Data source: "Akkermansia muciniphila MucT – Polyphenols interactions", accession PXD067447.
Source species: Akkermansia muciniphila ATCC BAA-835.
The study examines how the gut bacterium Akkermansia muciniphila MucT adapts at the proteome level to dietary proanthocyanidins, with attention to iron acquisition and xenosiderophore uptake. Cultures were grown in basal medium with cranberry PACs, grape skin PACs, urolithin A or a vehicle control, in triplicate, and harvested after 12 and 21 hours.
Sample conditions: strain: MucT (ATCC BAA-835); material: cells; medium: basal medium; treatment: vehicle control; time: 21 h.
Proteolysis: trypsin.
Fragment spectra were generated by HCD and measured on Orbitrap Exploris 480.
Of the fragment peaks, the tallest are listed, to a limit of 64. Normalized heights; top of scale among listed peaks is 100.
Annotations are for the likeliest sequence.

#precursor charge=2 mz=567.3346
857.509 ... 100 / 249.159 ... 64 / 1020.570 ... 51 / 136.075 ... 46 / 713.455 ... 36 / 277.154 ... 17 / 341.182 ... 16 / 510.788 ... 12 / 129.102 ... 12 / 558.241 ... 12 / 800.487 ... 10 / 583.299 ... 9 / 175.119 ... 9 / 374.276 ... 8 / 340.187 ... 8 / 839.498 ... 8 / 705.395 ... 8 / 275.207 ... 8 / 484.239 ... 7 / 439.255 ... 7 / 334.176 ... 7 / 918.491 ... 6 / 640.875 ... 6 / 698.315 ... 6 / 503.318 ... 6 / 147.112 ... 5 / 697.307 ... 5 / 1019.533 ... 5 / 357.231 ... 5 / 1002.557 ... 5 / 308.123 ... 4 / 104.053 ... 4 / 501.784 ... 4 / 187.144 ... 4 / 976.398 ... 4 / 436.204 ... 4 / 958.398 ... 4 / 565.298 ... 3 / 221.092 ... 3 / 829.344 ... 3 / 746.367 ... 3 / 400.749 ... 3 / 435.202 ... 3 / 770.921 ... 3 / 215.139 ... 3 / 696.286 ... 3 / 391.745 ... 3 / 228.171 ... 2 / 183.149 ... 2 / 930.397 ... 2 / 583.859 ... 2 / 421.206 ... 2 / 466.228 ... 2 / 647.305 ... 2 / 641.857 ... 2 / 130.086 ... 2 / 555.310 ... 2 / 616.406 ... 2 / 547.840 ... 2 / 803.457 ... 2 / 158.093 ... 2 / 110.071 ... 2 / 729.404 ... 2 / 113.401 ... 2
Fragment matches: {"147.112": "y1 +K", "275.207": "y2 +K", "374.276": "y3 +V", "503.318": "y4 +E", "616.406": "y5 +I", "713.455": "y6 +P", "357.231": "y6++", "800.487": "y7 +S", "400.749": "y7++", "857.509": "y8 +G", "1020.570": "y9 +Y", "510.788": "y9++", "277.154": "b2 +IY", "334.176": "b3 +G", "421.206": "b4 +S", "129.102": "y1-H2O", "130.086": "y1-NH3", "391.745": "y7-H2O++", "839.498": "y8-H2O", "1002.557": "y9-H2O", "501.784": "y9-H2O++", "249.159": "a2", "221.092": "int YG", "228.171": "int VK", "308.123": "int YGS", "340.187": "int PIE", "439.255": "int PIEV", "136.075": "imm. Y"}
Top candidate: IYGSPIEVKK (prob. 0.99)
Modified residues: none
Molecular formula: C53H88N12O15
Theoretical neutral mass: 1132.6492 Da
Mass error: +4.8 ppm
Cleavages seen: 9 of 9
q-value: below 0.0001
From protein: ROK family protein (Amuc_0590, B2UPF0)
Protein positions: 120-129
Species: Akkermansia muciniphila
Stretches of unproven order: none